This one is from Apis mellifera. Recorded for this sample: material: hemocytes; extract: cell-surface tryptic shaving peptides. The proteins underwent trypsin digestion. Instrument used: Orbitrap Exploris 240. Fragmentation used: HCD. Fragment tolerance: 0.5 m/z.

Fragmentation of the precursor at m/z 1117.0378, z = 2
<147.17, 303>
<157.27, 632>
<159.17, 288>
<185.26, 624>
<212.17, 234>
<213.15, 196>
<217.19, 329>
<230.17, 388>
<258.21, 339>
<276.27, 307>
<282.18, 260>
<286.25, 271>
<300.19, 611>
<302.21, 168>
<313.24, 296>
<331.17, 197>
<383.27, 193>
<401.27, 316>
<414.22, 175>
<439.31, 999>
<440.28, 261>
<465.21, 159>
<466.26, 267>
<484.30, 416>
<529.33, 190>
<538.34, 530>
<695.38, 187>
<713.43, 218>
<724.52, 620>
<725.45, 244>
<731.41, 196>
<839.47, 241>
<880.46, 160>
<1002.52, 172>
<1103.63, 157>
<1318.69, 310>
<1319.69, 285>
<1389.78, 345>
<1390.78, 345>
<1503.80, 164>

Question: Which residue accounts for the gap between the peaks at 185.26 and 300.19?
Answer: The gap equals 114.93 and corresponds to aspartate (D), which has a residue mass of 115.03.

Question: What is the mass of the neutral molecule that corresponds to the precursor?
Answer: 2232.061 Da, the result of (m/z minus 1.00728) times 2.

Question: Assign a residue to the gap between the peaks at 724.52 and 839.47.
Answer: With a residue mass of 115.03, aspartate (D) matches the gap of 114.95.

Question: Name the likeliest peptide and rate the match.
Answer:
1. AIDTTQTLASQTYDWVYEK, very high, 99%

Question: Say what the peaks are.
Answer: 147.17 (y_1) | 276.27 (y_2) | 439.31 (y_3) | 538.34 (y_4) | 724.52 (y_5) | 839.47 (y_6) | 1002.52 (y_7) | 1103.63 (y_8) | 1318.69 (y_10) | 1389.78 (y_11) | 695.38 (y_11++) | 185.26 (b_2) | 300.19 (b_3) | 401.27 (b_4) | 731.41 (b_7) | 258.21 (y_2-H2O) | 282.18 (b_3-H2O) | 383.27 (b_4-H2O) | 484.30 (b_5-H2O) | 713.43 (b_7-H2O) | 157.27 (a_2) | 159.17 (imm. W) | 440.28 (y_3 isotope) | 725.45 (y_5 isotope) | 1319.69 (y_10 isotope) | 1390.78 (y_11 isotope)

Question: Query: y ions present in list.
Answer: y1, y2, y3, y4, y5, y6, y7, y8, y10 and y11.

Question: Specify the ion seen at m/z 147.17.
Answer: The annotation at m/z 147.17 is y_1, which stands for the last residue (K), charge 1+.

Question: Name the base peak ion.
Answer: mz=439.31; ion=y_3; description=the last 3 residues (YEK), charge 1+